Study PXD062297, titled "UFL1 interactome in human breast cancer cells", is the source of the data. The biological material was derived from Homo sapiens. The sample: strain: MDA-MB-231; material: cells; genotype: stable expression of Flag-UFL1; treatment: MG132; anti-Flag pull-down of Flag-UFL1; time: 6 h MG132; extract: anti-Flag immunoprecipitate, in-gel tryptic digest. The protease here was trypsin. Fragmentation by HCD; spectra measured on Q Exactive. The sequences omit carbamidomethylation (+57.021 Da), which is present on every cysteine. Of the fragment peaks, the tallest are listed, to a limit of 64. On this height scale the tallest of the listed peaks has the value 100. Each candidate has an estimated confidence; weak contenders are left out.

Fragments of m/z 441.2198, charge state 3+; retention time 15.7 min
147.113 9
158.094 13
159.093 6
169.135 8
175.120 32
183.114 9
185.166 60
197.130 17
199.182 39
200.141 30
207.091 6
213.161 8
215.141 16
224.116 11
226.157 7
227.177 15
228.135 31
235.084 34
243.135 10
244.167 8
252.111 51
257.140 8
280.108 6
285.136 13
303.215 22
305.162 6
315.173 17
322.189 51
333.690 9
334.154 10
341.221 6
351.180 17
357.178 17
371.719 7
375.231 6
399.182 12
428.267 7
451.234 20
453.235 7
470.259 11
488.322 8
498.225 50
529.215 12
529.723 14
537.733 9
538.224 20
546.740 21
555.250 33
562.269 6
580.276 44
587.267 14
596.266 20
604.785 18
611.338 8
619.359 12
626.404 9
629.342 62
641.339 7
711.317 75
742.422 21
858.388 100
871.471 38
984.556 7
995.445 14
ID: LVNHFMEEFR (0.99)
Mods: none | Molecular formula: C60H88N16O16S | Calculated monoisotopic mass: 1320.6285 Da | Mass error: +6.9 ppm | Intensity explained: 53% | Backbone bonds with an ion: 9 of 9 | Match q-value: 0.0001 | Precursor neutral mass: 1320.638 Da | Residues the ladder does not order: none
Peak labels: {"y6": 858.388, "y5": 711.317, "a2": 185.166, "int. NH": 252.111, "y2": 322.189, "y7++": 498.225, "y4": 580.276, "y8++": 555.250, "y1": 175.120, "y8-NH3++": 546.740, "y9-NH3++": 596.266, "y3": 451.234, "y9++": 604.785, "int. VNH": 351.180, "y7": 995.445, "y1-NH3": 158.094, "int. HF": 285.136, "int. NHF": 399.182, "int. NH-CO": 224.116, "b2": 213.161, "int. HF-CO": 257.140, "b5": 611.338, "y2-NH3": 305.162, "y4-H2O": 562.269}